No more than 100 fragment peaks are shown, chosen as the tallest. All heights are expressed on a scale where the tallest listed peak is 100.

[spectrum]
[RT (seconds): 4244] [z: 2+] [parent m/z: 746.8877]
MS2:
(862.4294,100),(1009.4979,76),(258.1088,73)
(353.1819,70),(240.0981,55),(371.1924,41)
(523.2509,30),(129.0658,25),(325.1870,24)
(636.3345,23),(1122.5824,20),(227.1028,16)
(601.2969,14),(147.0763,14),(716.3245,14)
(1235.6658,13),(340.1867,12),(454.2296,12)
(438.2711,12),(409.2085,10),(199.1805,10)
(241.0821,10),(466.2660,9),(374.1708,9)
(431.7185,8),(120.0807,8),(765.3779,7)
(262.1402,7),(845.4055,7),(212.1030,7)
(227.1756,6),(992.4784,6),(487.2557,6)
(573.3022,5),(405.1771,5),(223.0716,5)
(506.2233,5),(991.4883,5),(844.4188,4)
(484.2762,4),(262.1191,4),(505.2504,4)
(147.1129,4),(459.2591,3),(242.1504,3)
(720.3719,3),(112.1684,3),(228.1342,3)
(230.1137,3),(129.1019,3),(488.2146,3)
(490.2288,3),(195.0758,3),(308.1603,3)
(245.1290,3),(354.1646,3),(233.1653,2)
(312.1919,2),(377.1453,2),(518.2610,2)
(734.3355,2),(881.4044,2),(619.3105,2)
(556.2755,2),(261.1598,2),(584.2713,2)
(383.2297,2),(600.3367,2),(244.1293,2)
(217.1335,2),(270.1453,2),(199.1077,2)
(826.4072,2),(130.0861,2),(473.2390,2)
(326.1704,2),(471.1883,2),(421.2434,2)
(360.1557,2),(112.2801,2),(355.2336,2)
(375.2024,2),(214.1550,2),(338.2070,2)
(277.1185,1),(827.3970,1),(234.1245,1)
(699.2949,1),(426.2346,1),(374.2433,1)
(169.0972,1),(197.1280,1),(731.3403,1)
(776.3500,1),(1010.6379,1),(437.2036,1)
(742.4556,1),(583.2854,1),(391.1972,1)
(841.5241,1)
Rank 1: EQLIFPEINFDK (confidence 99%)
Modified residues: none; Chemical formula: C70H105N15O21; Monoisotopic mass: 1491.7609 Da; Error: -0.1 ppm; Explained intensity: 82%; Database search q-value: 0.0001; Source protein: Large ribosomal subunit protein uL5 (rplE, A0A857DH85); Residues: 134-145
Peaks accounted for:
imm. F: 120.0807
y1-H2O: 129.1019
y1-NH3: 130.0861
y1: 147.1129
int(PE-CO): 199.1077
int(LI-CO): 199.1805
int(QL-CO): 214.1550
int(FP-CO): 217.1335
int(PE): 227.1028
int(LI): 227.1756
int(IN): 228.1342
a2: 230.1137
int(IF-CO): 233.1653
int(NF-CO): 234.1245
b2-H2O: 240.0981
b2-NH3: 241.0821
int(QL): 242.1504
y2-H2O: 244.1293
int(FP): 245.1290
b2: 258.1088
int(IF): 261.1598
int(NF): 262.1191
y2: 262.1402
int(PEI): 340.1867
b3-H2O: 353.1819
b3-NH3: 354.1646
int(QLI): 355.2336
b3: 371.1924
int(FPE): 374.1708
int(LIF): 374.2433
int(INF): 375.2024
int(NFD): 377.1453
y3-H2O: 391.1972
y3: 409.2085
y7(2+): 431.7185
int(PEIN): 454.2296
b4-H2O: 466.2660
b4: 484.2762
int(IFPE): 487.2557
int(INFD): 490.2288
y8(2+): 505.2504
y4-NH3: 506.2233
y4: 523.2509
int(PEINF): 601.2969
y5-NH3: 619.3105
y5: 636.3345
int(PEINFD): 716.3245
y6: 765.3779
y7-H2O: 844.4188
y7-NH3: 845.4055
y7: 862.4294
y8-H2O: 991.4883
y8-NH3: 992.4784
y8: 1009.4979
y9: 1122.5824
y10: 1235.6658

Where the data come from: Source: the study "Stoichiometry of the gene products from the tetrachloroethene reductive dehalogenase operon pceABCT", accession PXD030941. The specimen is from Dehalobacter restrictus. Peptides were generated by digestion with trypsin. Instrument: Orbitrap Exploris 480, HCD.